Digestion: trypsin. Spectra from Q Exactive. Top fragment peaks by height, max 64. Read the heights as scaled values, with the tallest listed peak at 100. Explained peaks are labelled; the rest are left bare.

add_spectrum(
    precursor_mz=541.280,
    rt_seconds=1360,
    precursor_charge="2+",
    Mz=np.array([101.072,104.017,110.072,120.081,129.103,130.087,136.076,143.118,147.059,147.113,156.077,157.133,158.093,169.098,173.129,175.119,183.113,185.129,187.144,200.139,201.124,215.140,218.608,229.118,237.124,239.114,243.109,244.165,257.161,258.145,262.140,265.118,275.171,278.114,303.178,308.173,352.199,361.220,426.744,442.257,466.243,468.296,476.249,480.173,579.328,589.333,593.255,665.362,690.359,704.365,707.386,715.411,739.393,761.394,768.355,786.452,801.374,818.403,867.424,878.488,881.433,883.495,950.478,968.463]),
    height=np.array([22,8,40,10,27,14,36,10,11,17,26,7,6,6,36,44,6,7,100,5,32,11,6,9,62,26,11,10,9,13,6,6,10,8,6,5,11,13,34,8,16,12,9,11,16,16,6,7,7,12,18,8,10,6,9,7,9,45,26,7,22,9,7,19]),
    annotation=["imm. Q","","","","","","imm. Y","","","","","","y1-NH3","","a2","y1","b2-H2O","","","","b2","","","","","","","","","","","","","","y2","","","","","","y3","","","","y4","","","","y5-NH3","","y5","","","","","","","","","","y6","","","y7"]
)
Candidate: LSC(pam)QLYQR, firm
Modified residues: propionamide on C3; Chemical formula: C46H76N14O14S; Calculated monoisotopic mass: 1080.5386 Da; Matched intensity: 27%; Bonds covered: 7 of 7; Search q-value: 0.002; Observed mass: 1080.545 Da; Order not fixed by the main ion series: none